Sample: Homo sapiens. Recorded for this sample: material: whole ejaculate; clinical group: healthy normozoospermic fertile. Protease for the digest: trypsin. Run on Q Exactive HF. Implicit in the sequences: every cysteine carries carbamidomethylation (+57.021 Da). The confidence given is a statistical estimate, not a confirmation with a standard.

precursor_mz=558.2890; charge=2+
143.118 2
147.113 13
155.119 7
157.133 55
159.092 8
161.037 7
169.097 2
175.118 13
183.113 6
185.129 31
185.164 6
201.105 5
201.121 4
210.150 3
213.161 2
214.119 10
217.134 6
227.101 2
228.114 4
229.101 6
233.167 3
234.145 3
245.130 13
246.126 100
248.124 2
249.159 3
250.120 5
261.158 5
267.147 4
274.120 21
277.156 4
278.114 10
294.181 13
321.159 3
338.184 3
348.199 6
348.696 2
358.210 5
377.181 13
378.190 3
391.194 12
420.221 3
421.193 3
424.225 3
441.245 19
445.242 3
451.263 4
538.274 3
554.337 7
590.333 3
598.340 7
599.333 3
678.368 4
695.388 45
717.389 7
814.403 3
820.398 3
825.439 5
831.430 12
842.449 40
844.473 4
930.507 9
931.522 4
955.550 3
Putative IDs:
- CIFPFIYR (firm, 99%)
Modified residues: only the fixed ones
Error: +0.1 ppm
Backbone bonds with an ion: 7 of 7
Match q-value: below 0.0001
Protein: Epididymal sperm-binding protein 1 (ELSPBP1, Q96BH3)
Residues: 74-81
Species: Homo sapiens
What each peak is: 175.12 [y1], 338.18 [y2], 451.26 [y3], 598.34 [y4], 695.39 [y5], 348.20 [y5++], 842.45 [y6], 955.55 [y7], 274.12 [b2], 421.19 [b3], 321.16 [y2-NH3], 678.37 [y5-NH3], 825.44 [y6-NH3], 246.13 [a2], 217.13 [FP-CO internal], 233.17 [IF-CO internal], 245.13 [FP internal], 249.16 [IY-CO internal], 261.16 [IF internal], 277.16 [IY internal], 424.23 [FIY internal]